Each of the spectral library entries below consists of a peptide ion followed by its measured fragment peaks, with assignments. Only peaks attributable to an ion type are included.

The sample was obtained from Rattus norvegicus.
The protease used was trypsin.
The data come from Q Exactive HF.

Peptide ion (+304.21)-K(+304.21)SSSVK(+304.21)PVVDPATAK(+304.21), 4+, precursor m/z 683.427
pk 305.214 10 (whole tag)
pk 387.246 3 (y5-H2O++)
pk 411.224 4 (internal-PVVD)
pk 451.320 23 (y1+)
pk 522.357 18 (y2+)
pk 737.516 6 (b1+)
pk 773.483 6 (y5-H2O+)
pk 791.494 100 (y5+)
pk 906.521 17 (y6+)
pk 998.612 6 (b4+)
pk 1005.590 6 (y7+)
pk 1097.680 12 (b5+)
pk 1201.711 15 (y9+)
pk 1501.989 4 (a6+)
pk 1529.982 46 (b6+)
pk 1627.032 4 (b7+)
pk 1634.011 3 (y10+)
pk 1698.108 12 (a8+)
pk 1726.104 23 (b8+)
pk 1797.177 4 (a9+)
pk 1825.171 17 (b9+)
pk 2037.249 5 (b11+)
pk 2730.683 19 (p+)
Assignment confidence: 99%